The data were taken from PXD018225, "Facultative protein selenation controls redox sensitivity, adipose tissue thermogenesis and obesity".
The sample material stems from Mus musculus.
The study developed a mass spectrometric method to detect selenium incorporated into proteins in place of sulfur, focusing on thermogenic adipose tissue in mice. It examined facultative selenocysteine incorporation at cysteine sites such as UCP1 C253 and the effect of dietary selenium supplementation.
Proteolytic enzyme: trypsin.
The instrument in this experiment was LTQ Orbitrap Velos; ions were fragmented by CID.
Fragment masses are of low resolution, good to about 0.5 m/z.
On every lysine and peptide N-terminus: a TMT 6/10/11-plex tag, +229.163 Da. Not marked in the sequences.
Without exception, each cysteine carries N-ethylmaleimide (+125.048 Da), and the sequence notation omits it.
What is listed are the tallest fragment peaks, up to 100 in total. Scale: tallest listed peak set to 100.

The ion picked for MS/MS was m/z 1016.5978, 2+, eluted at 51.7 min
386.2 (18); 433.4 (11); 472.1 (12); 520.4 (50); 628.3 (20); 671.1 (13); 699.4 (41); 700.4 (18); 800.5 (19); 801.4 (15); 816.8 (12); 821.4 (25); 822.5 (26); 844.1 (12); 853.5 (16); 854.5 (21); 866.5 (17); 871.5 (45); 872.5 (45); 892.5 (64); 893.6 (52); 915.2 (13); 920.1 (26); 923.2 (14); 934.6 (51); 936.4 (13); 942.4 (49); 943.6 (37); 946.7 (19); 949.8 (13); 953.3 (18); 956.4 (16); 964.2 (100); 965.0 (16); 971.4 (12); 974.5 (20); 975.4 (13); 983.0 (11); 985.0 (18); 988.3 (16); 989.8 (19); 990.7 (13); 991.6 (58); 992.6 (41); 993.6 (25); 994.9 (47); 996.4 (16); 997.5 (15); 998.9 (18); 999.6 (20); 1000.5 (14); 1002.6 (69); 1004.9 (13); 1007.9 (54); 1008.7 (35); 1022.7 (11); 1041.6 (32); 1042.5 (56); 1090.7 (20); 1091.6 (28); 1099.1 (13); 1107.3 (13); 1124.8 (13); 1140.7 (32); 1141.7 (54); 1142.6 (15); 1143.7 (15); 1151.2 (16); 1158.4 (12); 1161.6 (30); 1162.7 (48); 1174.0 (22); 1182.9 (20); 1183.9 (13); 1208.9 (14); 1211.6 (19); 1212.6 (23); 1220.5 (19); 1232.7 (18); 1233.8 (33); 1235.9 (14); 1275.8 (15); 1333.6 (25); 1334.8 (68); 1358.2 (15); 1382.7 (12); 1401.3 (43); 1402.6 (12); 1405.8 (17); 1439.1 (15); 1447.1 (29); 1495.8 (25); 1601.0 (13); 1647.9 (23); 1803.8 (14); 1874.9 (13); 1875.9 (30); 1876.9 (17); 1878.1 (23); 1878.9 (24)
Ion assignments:
m/z 892.5: y7
m/z 991.6: y8
m/z 1007.9: precursor-18^2
m/z 520.4: y3
m/z 942.4: b8
m/z 871.5: b7
m/z 992.6: y8 M+1
m/z 699.4: b5
m/z 943.6: b8 M+1
m/z 1140.7: b10
m/z 1041.6: b9
m/z 1161.6: y10
m/z 1495.8: b14-17
m/z 821.4: y6
m/z 1090.7: y9
m/z 628.3: b4
m/z 1211.6: b11
m/z 800.5: b6
m/z 700.4: b5 M+1
m/z 1232.7: y11
m/z 386.2: b2
m/z 853.5: b7-18
m/z 1382.7: b13-17
m/z 433.4: y2
Proposed sequence: GVNQATAAVVASTISGK
Confidence: confident, 99%
Mass error: +4.0 ppm | Matched intensity: 30% | Cleavages seen: 11 of 16 | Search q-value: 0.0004 | Source protein: Huntingtin-interacting protein 1 (Hip1, Q8VD75) | Order taken from the database: G1-V2, N3-Q4, S12-I14, G16-K17